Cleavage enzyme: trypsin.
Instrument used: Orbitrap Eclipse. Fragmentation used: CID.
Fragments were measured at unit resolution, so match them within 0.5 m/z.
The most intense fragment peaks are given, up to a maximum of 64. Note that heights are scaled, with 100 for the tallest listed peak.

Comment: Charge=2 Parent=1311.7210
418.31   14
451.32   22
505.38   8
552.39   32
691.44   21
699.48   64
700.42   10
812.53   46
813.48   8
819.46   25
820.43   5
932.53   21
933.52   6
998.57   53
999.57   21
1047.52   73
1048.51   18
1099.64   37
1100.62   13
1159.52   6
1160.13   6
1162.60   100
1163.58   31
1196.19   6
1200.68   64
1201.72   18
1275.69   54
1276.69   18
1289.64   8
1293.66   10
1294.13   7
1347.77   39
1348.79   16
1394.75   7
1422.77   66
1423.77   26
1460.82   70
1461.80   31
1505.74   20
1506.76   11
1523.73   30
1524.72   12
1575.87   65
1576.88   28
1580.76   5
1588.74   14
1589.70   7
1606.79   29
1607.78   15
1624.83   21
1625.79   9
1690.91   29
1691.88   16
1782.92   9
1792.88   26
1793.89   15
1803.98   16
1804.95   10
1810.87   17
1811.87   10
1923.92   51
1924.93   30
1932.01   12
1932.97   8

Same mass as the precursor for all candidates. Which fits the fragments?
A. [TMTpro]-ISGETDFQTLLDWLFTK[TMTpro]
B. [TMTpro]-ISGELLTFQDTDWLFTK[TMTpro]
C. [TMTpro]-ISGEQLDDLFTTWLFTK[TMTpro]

C. The matched b and y ions number 12 for A, 13 for B and 26 for C.

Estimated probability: 99%
Explained peaks: 451.32 is y1 +K[TMTpro] | 552.39 is y2 +T | 699.48 is y3 +F | 812.53 is y4 +L | 998.57 is y5 +W | 1099.64 is y6 +T | 1200.68 is y7 +T | 1347.77 is y8 +F | 1460.82 is y9 +L | 1575.87 is y10 +D | 1690.91 is y11 +D | 1803.98 is y12 +L | 1932.01 is y13 +Q | 418.31 is b1 +[TMTpro]-I | 505.38 is b2 +S | 691.44 is b4 +GE | 819.46 is b5 +Q | 932.53 is b6 +L | 1047.52 is b7 +D | 1162.60 is b8 +D | 1275.69 is b9 +L | 1422.77 is b10 +F | 1523.73 is b11 +T | 1624.83 is b12 +T | 1810.87 is b13 +W | 1923.92 is b14 +L | 1505.74 is b11-H2O | 1606.79 is b12-H2O | 1792.88 is b13-H2O | 1394.75 is a10 | 1782.92 is a13 | 700.42 is y3 isotope | 813.48 is y4 isotope | 820.43 is b5 isotope | 933.52 is b6 isotope | 999.57 is y5 isotope | 1048.51 is b7 isotope | 1100.62 is y6 isotope | 1163.58 is b8 isotope | 1201.72 is y7 isotope | 1276.69 is b9 isotope | 1348.79 is y8 isotope | 1423.77 is b10 isotope | 1461.80 is y9 isotope | 1524.72 is b11 isotope | 1576.88 is y10 isotope | 1625.79 is b12 isotope | 1691.88 is y11 isotope | 1804.95 is y12 isotope | 1811.87 is b13 isotope | 1924.93 is b14 isotope | 1932.97 is y13 isotope